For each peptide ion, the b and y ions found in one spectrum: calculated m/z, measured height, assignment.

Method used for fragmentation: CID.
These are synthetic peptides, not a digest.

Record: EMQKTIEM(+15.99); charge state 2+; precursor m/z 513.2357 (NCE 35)
166.053 46 y1
295.096 12 y2
366.191 4 b6(2+)
383.194 15 y6(2+)
389.149 4 b3
408.180 8 y3
430.713 100 b7(2+)
448.714 12 y7(2+)
618.292 19 b5
637.323 4 y5
731.376 38 b6
860.418 46 b7
896.422 4 y7

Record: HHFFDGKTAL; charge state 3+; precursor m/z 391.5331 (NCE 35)
132.102 12 y1
203.139 1 y2
211.600 4 b3(2+)
245.155 1 y5(2+)
275.125 30 b2
285.135 29 b4(2+)
302.669 13 y6(2+)
304.187 3 y3
342.648 42 b5(2+)
371.159 3 b6(2+)
376.203 59 y7(2+)
422.194 49 b3
432.282 3 y4
435.206 3 b7(2+)
449.737 4 y8(2+)
485.730 6 b8(2+)
489.303 28 y5
521.249 26 b9(2+)
569.262 10 b4
604.330 100 y6
684.289 1 b5
751.398 3 y7

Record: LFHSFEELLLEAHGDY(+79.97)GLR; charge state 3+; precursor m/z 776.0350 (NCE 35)
243.129 5 b4(2+)
380.655 7 y6(2+)
398.219 14 b3
449.184 9 y7(2+)
484.703 7 y8(2+)
485.251 7 b4
502.248 5 b8(2+)
549.224 7 y9(2+)
558.790 5 b9(2+)
588.254 16 y4
605.766 9 y10(2+)
615.332 7 b10(2+)
632.319 5 b5
662.308 14 y11(2+)
679.853 5 b11(2+)
703.281 9 y5
715.372 9 b12(2+)
718.850 12 y12(2+)
760.303 40 y6
761.362 42 b6
783.372 2 y13(2+)
847.893 16 y14(2+)
869.925 14 b15(2+)
890.404 9 b7
897.361 12 y7
921.427 40 y15(2+)
964.943 100 y16(2+)
968.399 12 y8
991.440 7 b16(2+)
1003.488 7 b8
1019.951 5 b17(2+)
1033.473 42 y17(2+)
1076.493 7 b18(2+)
1097.441 7 y9
1107.007 9 y18(2+)
1116.572 5 b9
1210.525 2 y10
1229.656 5 b10
1323.609 2 y11
1358.699 5 b11
1429.736 5 b12

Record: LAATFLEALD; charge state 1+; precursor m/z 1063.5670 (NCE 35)
504.282 3 b5
560.293 2 y5
617.366 7 b6
707.361 2 y6
746.408 26 b7
808.409 1 y7
817.445 79 b8
879.446 2 y8
930.529 100 b9

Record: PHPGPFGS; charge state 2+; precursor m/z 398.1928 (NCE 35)
163.071 13 y2
235.119 74 b2
243.627 1 b5(2+)
310.140 3 y3
317.161 8 b6(2+)
332.172 18 b3
345.672 42 b7(2+)
389.193 100 b4
407.193 6 y4
464.214 2 y5
486.246 10 b5
561.267 65 y6
633.314 40 b6
690.336 19 b7

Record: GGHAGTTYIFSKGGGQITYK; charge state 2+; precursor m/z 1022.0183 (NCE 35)
310.176 2 y2
323.146 10 b4
380.168 6 b5
411.224 24 y3
481.215 16 b6
519.783 4 y10(2+)
524.308 10 y4
546.759 8 b11(2+)
582.263 12 b7
593.317 6 y11(2+)
610.807 6 b12(2+)
639.317 10 b13(2+)
649.859 4 y12(2+)
652.366 8 y5
667.828 6 b14(2+)
696.339 8 b15(2+)
709.388 16 y6
731.390 6 y13(2+)
745.326 31 b8
760.368 14 b16(2+)
766.409 20 y7
781.914 14 y14(2+)
823.431 73 y8
832.438 12 y15(2+)
858.410 96 b9
860.949 20 y16(2+)
867.434 12 b18(2+)
896.467 16 y17(2+)
948.966 49 b19(2+)
951.526 24 y9
964.997 69 y18(2+)
993.508 45 y19(2+)
1005.479 100 b10
1038.558 49 y10
1092.511 22 b11
1185.626 90 y11
1220.606 29 b12
1277.627 12 b13
1298.710 59 y12
1334.649 12 b14
1391.670 4 b15
1461.774 24 y13
1519.729 10 b16
1562.821 27 y14
1632.813 20 b17
1663.869 8 y15
1720.891 20 y16
1733.861 4 b18
1791.928 12 y17
1896.924 2 b19

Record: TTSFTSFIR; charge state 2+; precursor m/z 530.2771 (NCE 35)
175.119 9 y1
203.103 21 b2
288.203 4 y2
290.135 1 b3
429.229 5 y7(2+)
435.271 7 y3
437.203 3 b4
479.753 3 y8(2+)
522.303 20 y4
538.251 2 b5
623.351 28 y5
625.283 2 b6
770.420 21 y6
772.351 1 b7
857.452 100 y7
885.435 3 b8

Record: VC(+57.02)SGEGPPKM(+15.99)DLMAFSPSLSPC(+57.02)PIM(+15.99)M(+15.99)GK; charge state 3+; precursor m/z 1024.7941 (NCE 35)
351.170 2 y3
434.690 4 y7(2+)
483.216 10 y8(2+)
498.205 8 y4
526.732 6 y9(2+)
533.202 4 b5
583.274 4 y10(2+)
590.224 4 b6
626.790 8 y11(2+)
644.289 12 b12(2+)
675.317 48 y12(2+)
708.342 24 y6
709.809 14 b13(2+)
718.833 22 y13(2+)
745.328 8 b14(2+)
784.329 4 b8
792.367 4 y14(2+)
818.862 26 b15(2+)
827.885 8 y15(2+)
862.378 36 b16(2+)
868.373 10 y7
893.406 6 y16(2+)
910.904 12 b17(2+)
912.424 6 b9
954.420 10 b18(2+)
965.425 100 y8
1007.461 40 y18(2+)
1010.962 28 b19(2+)
1052.457 76 y9
1054.479 34 b20(2+)
1059.460 2 b10
1080.979 6 y19(2+)
1103.005 4 b21(2+)
1145.026 6 y20(2+)
1165.541 16 y10
1174.487 14 b11
1183.020 10 b22(2+)
1193.553 2 y21(2+)
1231.547 4 b23(2+)
1242.079 2 y22(2+)
1252.573 12 y11
1270.590 6 y23(2+)
1287.571 6 b12
1335.111 4 y24(2+)
1349.626 60 y12
1361.606 8 b25(2+)
1363.622 2 y25(2+)
1407.138 8 y26(2+)
1418.611 10 b13
1436.658 24 y13
1463.635 4 b27(2+)
1489.648 4 b14
1583.727 4 y14
1636.717 12 b15
1723.749 18 b16